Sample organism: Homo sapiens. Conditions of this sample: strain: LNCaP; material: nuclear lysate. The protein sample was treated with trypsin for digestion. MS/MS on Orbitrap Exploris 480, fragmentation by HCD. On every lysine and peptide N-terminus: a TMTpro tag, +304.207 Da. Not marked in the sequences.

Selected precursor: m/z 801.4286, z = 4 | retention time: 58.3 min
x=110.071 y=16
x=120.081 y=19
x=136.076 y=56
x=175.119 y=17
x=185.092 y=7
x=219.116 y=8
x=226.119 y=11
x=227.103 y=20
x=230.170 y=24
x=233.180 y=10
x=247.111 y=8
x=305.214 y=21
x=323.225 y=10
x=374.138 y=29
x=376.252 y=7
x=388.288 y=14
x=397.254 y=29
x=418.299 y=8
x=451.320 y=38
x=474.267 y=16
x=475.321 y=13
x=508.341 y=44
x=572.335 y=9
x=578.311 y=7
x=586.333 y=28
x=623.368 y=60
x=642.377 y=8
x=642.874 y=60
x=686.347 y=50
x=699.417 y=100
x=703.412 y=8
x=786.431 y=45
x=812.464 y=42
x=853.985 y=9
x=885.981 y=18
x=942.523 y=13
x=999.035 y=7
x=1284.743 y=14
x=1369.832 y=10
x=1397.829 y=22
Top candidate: MEPWPLLLLFSLCSAGLVLGSEHETR (confidence 60%); alternatively GLGYNSDEIRPRTLLIEHLM[Oxidation]EGGRR (confidence 15%)
Observed mass: 3201.685 Da
What each peak is, assuming the first:
x=110.071 y=16 <imm(H)>
x=120.081 y=19 <imm(F)>
x=136.076 y=56 <?>
x=175.119 y=17 <y1>
x=185.092 y=7 <?>
x=219.116 y=8 <?>
x=226.119 y=11 <?>
x=227.103 y=20 <?>
x=230.170 y=24 <?>
x=233.180 y=10 <?>
x=247.111 y=8 <?>
x=305.214 y=21 <whole tag>
x=323.225 y=10 <?>
x=374.138 y=29 <?>
x=376.252 y=7 <?>
x=388.288 y=14 <?>
x=397.254 y=29 <?>
x=418.299 y=8 <?>
x=451.320 y=38 <?>
x=474.267 y=16 <?>
x=475.321 y=13 <?>
x=508.341 y=44 <?>
x=572.335 y=9 <?>
x=578.311 y=7 <?>
x=586.333 y=28 <?>
x=623.368 y=60 <?>
x=642.377 y=8 <?>
x=642.874 y=60 <?>
x=686.347 y=50 <?>
x=699.417 y=100 <?>
x=703.412 y=8 <?>
x=786.431 y=45 <?>
x=812.464 y=42 <?>
x=853.985 y=9 <?>
x=885.981 y=18 <?>
x=942.523 y=13 <?>
x=999.035 y=7 <?>
x=1284.743 y=14 <b8>
x=1369.832 y=10 <a9>
x=1397.829 y=22 <b9>